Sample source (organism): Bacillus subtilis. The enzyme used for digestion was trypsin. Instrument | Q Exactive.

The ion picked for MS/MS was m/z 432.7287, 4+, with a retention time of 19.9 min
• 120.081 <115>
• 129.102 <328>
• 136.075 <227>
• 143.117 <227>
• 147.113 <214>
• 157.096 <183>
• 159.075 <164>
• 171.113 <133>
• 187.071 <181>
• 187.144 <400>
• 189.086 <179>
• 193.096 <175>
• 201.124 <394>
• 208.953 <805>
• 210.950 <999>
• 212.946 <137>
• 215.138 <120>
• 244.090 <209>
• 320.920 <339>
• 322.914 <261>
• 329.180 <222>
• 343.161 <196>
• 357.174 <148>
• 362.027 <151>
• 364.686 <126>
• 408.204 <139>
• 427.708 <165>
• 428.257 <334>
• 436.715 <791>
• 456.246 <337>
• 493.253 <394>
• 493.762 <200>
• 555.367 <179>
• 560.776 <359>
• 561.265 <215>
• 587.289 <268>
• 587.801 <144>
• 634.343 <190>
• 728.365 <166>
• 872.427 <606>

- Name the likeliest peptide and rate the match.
  VGEGIVSTIGSSDNHKK
ID confidence: confident, 99%

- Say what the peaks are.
  129.102 -> a2, 147.113 -> y1, 157.096 -> b2, 329.180 -> y9+++, 343.161 -> b4, 357.174 -> int. GEGI, 364.686 -> y6++, 408.204 -> y7++, 427.708 -> y8-H2O++, 436.715 -> y8++, 456.246 -> b5, 493.253 -> y9++, 587.289 -> y11++, 728.365 -> y6, 872.427 -> y8

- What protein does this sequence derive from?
  Flotillin-like protein FloA (floA, P54466), residues 176 to 192.

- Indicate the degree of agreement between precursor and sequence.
  Against the calculated m/z of 432.7285, the error is +0.4 ppm.